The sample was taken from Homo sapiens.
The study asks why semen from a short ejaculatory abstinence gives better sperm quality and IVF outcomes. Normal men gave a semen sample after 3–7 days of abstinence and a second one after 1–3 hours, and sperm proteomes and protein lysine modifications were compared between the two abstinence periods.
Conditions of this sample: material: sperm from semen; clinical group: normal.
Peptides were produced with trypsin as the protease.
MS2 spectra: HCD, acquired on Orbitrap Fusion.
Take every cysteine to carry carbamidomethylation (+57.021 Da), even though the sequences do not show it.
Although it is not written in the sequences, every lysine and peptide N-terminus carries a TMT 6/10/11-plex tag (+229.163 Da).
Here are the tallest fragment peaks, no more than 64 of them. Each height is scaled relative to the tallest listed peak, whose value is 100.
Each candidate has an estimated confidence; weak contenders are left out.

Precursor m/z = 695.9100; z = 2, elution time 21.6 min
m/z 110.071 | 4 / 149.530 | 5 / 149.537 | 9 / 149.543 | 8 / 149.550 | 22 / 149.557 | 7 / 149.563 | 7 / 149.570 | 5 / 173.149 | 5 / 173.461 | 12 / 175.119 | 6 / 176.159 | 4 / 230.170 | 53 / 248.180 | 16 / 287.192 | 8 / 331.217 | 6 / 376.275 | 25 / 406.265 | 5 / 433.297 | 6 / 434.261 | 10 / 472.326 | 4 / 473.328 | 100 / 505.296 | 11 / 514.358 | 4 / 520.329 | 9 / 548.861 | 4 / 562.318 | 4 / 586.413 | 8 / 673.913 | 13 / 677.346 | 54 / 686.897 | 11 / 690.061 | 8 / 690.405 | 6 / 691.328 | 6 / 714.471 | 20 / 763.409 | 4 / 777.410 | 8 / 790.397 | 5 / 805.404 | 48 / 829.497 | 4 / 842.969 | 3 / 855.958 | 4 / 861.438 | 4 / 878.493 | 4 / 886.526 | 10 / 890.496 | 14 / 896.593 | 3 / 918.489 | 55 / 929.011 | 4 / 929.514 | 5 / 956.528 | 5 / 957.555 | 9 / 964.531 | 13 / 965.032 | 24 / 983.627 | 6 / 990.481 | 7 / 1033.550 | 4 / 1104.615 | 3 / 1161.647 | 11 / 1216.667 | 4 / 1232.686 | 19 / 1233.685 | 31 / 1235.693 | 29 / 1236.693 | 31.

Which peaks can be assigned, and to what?
376.275 y1; 473.328 y2; 586.413 y3; 714.471 y4; 829.497 y5; 886.526 y6; 957.555 y7; 1104.615 y8; 287.192 b1; 434.261 b2; 505.296 b3; 562.318 b4; 677.346 b5; 805.404 b6; 918.489 b7; 406.265 a2; 777.410 a6; 890.496 a7; 686.897 p-H2O^2; 230.170 intact tag

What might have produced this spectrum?
GFAGDQIPK, firm, 99%

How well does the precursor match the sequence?
Calc. m/z 695.9084, error +2.3 ppm.

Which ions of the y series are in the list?
y1, y2, y3, y4, y5, y6, y7 and y8.

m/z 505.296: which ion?
That peak, m/z 505.296, is b3: the first 3 residues (GFA), charge 1+.

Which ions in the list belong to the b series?
b1, b2, b3, b4, b5, b6 and b7.